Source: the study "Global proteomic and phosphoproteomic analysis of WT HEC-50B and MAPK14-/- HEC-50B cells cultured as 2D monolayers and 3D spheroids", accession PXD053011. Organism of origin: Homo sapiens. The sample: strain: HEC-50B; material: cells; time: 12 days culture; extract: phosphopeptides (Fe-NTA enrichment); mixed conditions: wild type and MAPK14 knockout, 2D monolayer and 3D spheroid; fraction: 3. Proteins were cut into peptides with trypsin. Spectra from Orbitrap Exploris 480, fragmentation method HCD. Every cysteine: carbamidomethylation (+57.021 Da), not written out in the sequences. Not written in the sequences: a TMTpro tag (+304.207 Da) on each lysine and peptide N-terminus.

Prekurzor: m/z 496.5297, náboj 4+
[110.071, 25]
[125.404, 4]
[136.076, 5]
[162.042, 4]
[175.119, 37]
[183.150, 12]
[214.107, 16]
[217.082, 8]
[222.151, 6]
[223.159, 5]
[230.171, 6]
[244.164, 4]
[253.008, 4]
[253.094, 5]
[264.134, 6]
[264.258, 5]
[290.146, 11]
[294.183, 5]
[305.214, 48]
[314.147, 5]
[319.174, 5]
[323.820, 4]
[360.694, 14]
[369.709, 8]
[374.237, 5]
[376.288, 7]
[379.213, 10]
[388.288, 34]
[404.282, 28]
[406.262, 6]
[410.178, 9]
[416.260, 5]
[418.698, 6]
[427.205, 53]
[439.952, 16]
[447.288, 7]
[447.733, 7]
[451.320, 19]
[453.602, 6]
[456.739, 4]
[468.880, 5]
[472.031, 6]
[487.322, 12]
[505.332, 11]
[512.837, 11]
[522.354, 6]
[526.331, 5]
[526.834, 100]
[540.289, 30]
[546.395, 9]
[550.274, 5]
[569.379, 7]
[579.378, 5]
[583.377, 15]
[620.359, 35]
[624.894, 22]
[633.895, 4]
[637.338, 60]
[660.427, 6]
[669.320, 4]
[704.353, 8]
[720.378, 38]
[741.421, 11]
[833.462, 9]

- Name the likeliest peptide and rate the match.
  VTDKLT(ph)PIHDR
Probability correct: 99%

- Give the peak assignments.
  110.07 = immonium H, 175.12 = y1, 214.11 = y3(2+), 217.08 = internal-TD, 253.09 = internal-HD, 290.15 = y2, 305.21 = cleaved tag, 319.17 = y5(2+), 360.69 = y6-H3PO4(2+), 376.29 = a1, 404.28 = b1, 410.18 = y3-NH3, 427.21 = y3, 472.03 = precursor-H3PO4(4+), 487.32 = b2-H2O, 505.33 = b2, 526.83 = b4(2+), 540.29 = y4, 546.40 = internal-KL, 583.38 = b5(2+), 620.36 = b3, 624.89 = b6-H3PO4(2+), 637.34 = y5, 720.38 = y6-H3PO4, 741.42 = y10-H3PO4(2+), 833.46 = y7-H3PO4

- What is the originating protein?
  Proteasome subunit beta type-6 (PSMB6, P28072), residues 64 to 74.

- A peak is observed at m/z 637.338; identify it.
  That peak, m/z 637.338, is y5: the last 5 residues (PIHDR), charge 1+.